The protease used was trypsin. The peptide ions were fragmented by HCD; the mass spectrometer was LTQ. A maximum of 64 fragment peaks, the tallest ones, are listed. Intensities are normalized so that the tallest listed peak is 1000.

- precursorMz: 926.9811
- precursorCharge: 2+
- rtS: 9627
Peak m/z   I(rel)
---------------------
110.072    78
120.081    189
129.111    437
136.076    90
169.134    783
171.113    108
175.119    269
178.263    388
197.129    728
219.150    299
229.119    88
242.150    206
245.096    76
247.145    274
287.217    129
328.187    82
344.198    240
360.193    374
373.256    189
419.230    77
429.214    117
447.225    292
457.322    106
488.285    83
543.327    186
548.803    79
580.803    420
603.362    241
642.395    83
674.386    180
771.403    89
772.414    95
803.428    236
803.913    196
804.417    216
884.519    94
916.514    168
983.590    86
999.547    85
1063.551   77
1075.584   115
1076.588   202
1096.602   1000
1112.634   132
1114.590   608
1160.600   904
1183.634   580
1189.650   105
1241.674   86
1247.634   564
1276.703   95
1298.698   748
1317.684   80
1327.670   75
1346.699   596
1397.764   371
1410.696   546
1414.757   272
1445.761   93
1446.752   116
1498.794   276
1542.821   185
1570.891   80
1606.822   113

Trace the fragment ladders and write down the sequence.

Neutral mass 1851.948 Da (precursor m/z 926.9811, 2+).

The y ions, taken from the C-terminus, build up from water plus a proton (19.018):
y1 175.119: +156.101 = R
y3 373.256: +198.137 = tentatively V + V
y4 488.285: +115.029 = D
y6 674.386: +186.101 = perhaps S + V (order unknown)
y7 803.428: +129.042 = E
y8 916.514: +113.086 = L/I
y9 1063.551: +147.037 = M(+15.99)
y10 1160.600: +97.049 = P
y11 1247.634: +87.034 = S
y12 1410.696: +163.062 = Y
y14 1606.822: +196.126 = perhaps P + V (order unknown)
From the end of the y ladder to the whole peptide (MH+): 246.13 = perhaps F + V (order unknown)

b series, N-terminal residue first, counted from a proton (1.007):
b2 247.145: +246.138 = perhaps F + V (order unknown)
b3 344.198: +97.053 = P

Given the precursor mass, the b ion at 344.198 and the y ion at 1410.696 break bonds that are 99.07 apart: V

These singly charged ions give only part of the sequence: [gap 246.138]PVYSPM[Oxidation]LE[gap 186.101]D[gap 198.137]R. Each L may be isoleucine.

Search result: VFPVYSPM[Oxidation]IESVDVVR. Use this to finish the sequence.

Gap 246.138 -> VF (246.137)
Gap 186.101 -> SV (186.100)
Gap 198.137 -> VV (198.137)
Its calculated mass is 1851.944 Da, and the precursor gives 1851.948.

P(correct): 99%
Annotated peaks:
175.119	y1
373.256	y3
488.285	y4
674.386	y6
803.428	y7
916.514	y8
1063.551	y9
1160.600	y10
580.803	y10++
1247.634	y11
1410.696	y12
1606.822	y14
803.913	y14++
247.145	b2
344.198	b3
999.547	y9-CH4SO
1096.602	y10-CH4SO
548.803	y10-CH4SO++
1183.634	y11-CH4SO
1346.699	y12-CH4SO
1445.761	y13-CH4SO
1542.821	y14-CH4SO
219.150	a2
360.193	int PVY
447.225	int PVYS
120.081	F immonium
136.076	Y immonium
804.417	y14++ iso1
1446.752	y13-CH4SO iso1